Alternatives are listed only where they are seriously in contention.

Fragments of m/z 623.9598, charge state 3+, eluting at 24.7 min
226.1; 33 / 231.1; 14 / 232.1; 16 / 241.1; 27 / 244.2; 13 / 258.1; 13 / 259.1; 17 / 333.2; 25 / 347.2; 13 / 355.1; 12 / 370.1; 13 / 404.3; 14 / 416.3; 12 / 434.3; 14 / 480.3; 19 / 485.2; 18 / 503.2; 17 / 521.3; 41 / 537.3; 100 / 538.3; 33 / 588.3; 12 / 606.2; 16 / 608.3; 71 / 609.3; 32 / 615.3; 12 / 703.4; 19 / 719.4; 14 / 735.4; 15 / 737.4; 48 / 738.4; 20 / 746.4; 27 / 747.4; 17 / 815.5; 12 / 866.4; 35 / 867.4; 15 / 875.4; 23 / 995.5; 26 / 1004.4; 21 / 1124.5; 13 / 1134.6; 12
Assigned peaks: 232.1 = y2+, 333.2 = y3+, 347.2 = b3+, 416.3 = b4-H2O+, 434.3 = b4+, 480.3 = y4+, 503.2 = b5-H2O+ or b9++, 521.3 = b5+, 537.3 = y5+, 538.3 = y5+ M+1, 608.3 = y6+, 609.3 = y6+ M+1, 737.4 = y7+, 738.4 = y7+ M+1, 746.4 = b7+, 747.4 = b7+ M+1, 866.4 = y8+, 867.4 = y8+ M+1, 875.4 = b8+, 995.5 = y9+, 1004.4 = b9+, 1124.5 = y10+
Sequence: KAFSSPQEEEEAGFTGR - 0.99
Formula: C80H120N22O30; Monoisotopic mass: 1868.8541 Da; Precursor error: +1.9 ppm; Intensity explained: 69%; Bonds covered: 12 of 16; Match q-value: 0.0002; From protein: Elongin-A (ELOA, Q14241); Organism: Homo sapiens; Order not fixed by the main ion series: K1-F3, P6-Q7, G16-R17

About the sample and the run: The sample derives from Homo sapiens. Experimental condition: strain: HEK293A; material: cells; genotype: co-transfected NTD-RRP1B and CTD-PP1g split TurboID; treatment: biotin labeling; time: 4 h biotin labeling; extract: streptavidin affinity purification, on-bead digestion. Digestion of the proteins employed trypsin. Note that the data were acquired on LTQ Orbitrap with HCD fragmentation. Fragment tolerance: 0.5 m/z.